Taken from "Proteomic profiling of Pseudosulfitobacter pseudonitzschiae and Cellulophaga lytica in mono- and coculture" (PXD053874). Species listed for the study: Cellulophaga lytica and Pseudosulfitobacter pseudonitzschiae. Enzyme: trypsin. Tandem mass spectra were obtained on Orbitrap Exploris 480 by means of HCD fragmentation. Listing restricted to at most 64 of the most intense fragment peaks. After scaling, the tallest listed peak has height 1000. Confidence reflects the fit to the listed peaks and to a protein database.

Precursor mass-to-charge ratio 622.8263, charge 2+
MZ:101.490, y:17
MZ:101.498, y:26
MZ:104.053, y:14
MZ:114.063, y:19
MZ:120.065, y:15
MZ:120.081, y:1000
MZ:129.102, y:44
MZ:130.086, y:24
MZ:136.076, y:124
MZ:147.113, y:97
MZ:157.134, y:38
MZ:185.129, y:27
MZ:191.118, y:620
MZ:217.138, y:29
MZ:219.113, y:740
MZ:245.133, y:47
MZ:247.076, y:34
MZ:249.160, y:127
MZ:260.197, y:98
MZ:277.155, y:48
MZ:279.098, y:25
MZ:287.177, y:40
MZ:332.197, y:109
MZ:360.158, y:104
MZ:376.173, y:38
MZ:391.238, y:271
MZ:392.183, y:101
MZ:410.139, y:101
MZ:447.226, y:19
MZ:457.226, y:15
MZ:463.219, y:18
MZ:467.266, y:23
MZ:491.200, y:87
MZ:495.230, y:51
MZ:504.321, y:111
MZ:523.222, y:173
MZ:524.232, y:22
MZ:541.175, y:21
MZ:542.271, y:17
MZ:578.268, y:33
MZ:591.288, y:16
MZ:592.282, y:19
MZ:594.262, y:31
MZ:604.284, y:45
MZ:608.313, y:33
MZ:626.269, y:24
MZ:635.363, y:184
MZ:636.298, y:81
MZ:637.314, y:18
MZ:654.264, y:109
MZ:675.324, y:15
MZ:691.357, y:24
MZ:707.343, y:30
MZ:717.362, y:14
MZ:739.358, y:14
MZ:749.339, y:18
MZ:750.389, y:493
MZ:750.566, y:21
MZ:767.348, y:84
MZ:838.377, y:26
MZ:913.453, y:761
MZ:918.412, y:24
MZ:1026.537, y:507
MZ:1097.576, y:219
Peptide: FALYDMIMLK (99%)
Formula: C59H93N11O14S2
Theoretical neutral mass: 1243.6345 Da
Explained intensity: 87%
Cleavages seen: 9 of 9
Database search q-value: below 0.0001
Source protein: Probable nicotinate-nucleotide pyrophosphorylase [carboxylating] (Celly_0316, F0RHP2)
Position in protein: 160-169
Protein's organism: Cellulophaga lytica
Neutral mass: 1243.638 Da
Order taken from the database: none
What each peak is: {"imm F": 120.081, "y7": 913.453, "b2": 219.113, "a2": 191.118, "y8": 1026.537, "y6": 750.389, "y3": 391.238, "y9": 1097.576, "y5": 635.363, "int LYDM": 523.222, "int LY-28": 249.160, "imm Y": 136.076, "y4": 504.321, "b3": 332.197, "int DMI": 360.158, "int YDM": 410.139, "int LYD": 392.183, "y2": 260.197, "y1": 147.113, "int DMIM": 491.200, "int LY": 277.155, "int MI": 245.133, "y1-18": 129.102, "int MIM": 376.173, "int AL-28": 157.134, "int DM": 247.076, "int MI-28": 217.138, "int AL": 185.129, "int YD": 279.098, "y1-17": 130.086, "b5-18": 592.282, "int ALYD": 463.219, "y7^2+": 457.226, "imm M": 104.053}